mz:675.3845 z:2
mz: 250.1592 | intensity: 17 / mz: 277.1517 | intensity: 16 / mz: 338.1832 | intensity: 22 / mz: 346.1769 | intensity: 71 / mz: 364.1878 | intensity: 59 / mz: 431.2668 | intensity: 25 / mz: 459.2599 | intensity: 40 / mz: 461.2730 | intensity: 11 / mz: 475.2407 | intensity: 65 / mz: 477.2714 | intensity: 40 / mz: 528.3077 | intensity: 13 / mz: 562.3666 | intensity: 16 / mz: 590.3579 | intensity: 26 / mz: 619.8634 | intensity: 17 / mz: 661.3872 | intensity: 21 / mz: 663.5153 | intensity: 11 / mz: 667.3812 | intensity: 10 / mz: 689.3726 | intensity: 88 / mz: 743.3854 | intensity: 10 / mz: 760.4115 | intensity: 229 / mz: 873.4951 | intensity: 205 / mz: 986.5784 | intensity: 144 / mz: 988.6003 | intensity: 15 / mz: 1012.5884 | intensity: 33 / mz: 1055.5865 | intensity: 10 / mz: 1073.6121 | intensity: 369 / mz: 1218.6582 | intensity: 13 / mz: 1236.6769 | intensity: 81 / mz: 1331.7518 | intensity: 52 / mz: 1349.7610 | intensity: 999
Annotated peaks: 1349.7610 is precursor, 1073.6121 is y8, 760.4115 is y5, 873.4951 is y6, 986.5784 is y7, 689.3726 is y4, 1236.6769 is y9, 346.1769 is b3-H2O, 475.2407 is y3, 364.1878 is b3, 477.2714 is b4, 459.2599 is b4-H2O, 1012.5884 is b8, 590.3579 is b5, 338.1832 is y2, 661.3872 is b6, 277.1517 is b2, 528.3077 is y8-H2O^2+, 1218.6582 is y9-H2O, 743.3854 is y5-NH3
Candidate: LYSLLAK[+86.0368]HYR (confidence 90%)
Modified residues: hydroxyisobutyrylation on K7; Error: +3.1 ppm; Protein: ADP-ribosylhydrolase ARH1 (Adprh, P54923); Protein positions: 84-93; Taxon: Mus musculus; Observed mass: 1348.754 Da; Residues whose order the peaks leave open: Y9-R10

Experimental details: Sample source (organism): Mus musculus. The peptides come from proteins digested with trypsin. Mass spectrometer used: timsTOF Pro. Peaks come from MaxQuant's processed lists, in which most multiply charged fragments are given as 1+.